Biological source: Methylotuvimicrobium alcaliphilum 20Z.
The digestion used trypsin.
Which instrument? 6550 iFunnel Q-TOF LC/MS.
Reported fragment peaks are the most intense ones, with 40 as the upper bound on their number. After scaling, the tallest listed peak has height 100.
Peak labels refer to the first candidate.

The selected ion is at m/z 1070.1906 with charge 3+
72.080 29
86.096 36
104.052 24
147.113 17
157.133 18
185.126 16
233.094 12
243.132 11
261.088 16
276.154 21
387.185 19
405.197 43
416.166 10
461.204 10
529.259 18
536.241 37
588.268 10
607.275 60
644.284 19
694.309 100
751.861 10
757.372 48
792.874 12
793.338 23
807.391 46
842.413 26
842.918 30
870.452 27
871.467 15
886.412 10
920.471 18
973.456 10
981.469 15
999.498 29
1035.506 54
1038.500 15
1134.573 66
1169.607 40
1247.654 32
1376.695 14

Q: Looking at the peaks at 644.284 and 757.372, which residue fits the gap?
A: Gap of 113.088 observed, consistent with residue mass 113.084 for leucine or isoleucine (L/I).

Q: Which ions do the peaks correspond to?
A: 147.113 (y1); 276.154 (y2); 405.197 (y3); 536.241 (y4); 607.275 (y5); 694.309 (y6); 807.391 (y7); 920.471 (y8); 1035.506 (y9); 1134.573 (y10); 1247.654 (y11); 1376.695 (y12); 185.126 (b2); 529.259 (b5); 644.284 (b6); 757.372 (b7); 870.452 (b8); 999.498 (b9); 1169.607 (b11); 387.185 (y3-H2O); 157.133 (a2); 233.094 (internal-MT); 243.132 (internal-LE); 261.088 (internal-ME); 461.204 (internal-TVME); 72.080 (V immonium); 86.096 (L/I immonium); 104.052 (M immonium)

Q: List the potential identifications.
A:
1) AISQEDILEAVSNMTVMEIVDLISAMEEK | high

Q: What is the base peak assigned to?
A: That peak, m/z 694.309, is y6: the last 6 residues (SAMEEK), charge 1+.

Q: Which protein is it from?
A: Large ribosomal subunit protein bL12 (rplL, G4STM6), residues 2 to 30.

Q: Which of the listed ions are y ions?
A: y1, y2, y3, y4, y5, y6, y7, y8, y9, y10, y11 and y12.

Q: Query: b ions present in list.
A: b2, b5, b6, b7, b8, b9 and b11.